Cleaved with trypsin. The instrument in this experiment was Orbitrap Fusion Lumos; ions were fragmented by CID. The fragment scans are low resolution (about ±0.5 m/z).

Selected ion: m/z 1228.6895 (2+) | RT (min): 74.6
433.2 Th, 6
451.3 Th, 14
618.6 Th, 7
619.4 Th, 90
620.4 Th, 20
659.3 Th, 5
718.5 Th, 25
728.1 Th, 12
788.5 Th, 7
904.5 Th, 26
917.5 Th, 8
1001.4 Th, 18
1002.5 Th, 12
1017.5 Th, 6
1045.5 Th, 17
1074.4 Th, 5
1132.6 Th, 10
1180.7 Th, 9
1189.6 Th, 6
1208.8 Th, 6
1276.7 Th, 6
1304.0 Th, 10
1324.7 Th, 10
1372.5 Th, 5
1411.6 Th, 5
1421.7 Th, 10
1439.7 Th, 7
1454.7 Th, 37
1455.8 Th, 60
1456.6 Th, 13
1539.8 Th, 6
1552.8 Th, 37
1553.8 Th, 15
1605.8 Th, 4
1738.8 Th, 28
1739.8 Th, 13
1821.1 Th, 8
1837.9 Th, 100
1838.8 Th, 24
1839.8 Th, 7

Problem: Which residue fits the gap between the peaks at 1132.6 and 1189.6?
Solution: Here the gap is 57.0, a match for glycine (G) with its residue mass of 57.0.

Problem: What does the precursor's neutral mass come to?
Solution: Neutral mass = 2 × (m/z − 1.00728) = 2455.364 Da.

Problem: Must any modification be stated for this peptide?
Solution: Yes, the following: a TMTpro tag on the N-terminus and a TMTpro tag on K16.

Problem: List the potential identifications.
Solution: [TMTpro]-QIIEEQSGSYIWVPAK[TMTpro]
Posterior probability: 0.99

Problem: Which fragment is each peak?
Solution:
- y_1, 451.3
- y_3, 619.4
- y_4, 718.5
- y_5, 904.5
- y_7, 1180.7
- y_9, 1324.7
- y_11, 1539.8
- b_1, 433.2
- b_3, 659.3
- b_4, 788.5
- b_5, 917.5
- b_6, 1045.5
- b_7, 1132.6
- b_8, 1189.6
- b_9, 1276.7
- b_10, 1439.7
- b_11, 1552.8
- b_12, 1738.8
- b_13, 1837.9
- b_10-H2O, 1421.7
- y_3 iso1, 620.4
- b_11 iso1, 1553.8
- b_12 iso1, 1739.8
- b_13 iso1, 1838.8

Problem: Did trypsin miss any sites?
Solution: None.